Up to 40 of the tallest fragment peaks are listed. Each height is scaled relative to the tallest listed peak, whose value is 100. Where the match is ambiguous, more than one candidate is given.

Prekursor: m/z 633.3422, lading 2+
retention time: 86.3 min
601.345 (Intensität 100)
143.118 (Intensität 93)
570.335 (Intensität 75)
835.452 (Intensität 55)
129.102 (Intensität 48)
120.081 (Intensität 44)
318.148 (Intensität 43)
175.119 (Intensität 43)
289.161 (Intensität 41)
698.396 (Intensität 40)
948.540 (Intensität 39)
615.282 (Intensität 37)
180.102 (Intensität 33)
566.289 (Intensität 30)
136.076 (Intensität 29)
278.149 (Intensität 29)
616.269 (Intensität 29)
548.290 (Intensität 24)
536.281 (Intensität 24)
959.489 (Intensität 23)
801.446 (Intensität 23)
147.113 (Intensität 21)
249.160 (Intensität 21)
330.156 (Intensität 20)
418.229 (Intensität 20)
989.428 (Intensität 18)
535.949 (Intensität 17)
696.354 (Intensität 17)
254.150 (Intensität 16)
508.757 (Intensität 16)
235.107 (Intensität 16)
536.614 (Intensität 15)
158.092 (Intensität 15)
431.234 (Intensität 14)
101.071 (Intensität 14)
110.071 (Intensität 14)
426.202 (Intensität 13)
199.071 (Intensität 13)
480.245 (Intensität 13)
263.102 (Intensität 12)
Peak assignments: 601.345: precursor-CH4SO++, 143.118: a1, 570.335: y6, 835.452: y8, 318.148: b2, 175.119: y1, 698.396: y7, 948.540: y9, 548.290: y10++, 418.229: y8++, 696.354: b5, 254.150: b2-CH4SO, 158.092: y1-NH3, 431.234: b3, 101.071: imm Q, 110.071: imm H
Proposed sequence: (cam)-IM(ox)IHQPLGGAR (fairly confident, 85%) / anything else (doubtful, 15%)
Precursor mass error: -0.9 ppm | Matched intensity: 52% | Backbone bonds with an ion: 6 of 10 | Neutral mass: 1264.670 Da

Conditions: The sample: organism: Synechococcus; treatment: cyanophage infection. Peptides were generated by digestion with trypsin. Data were collected with HCD fragmentation on Q Exactive.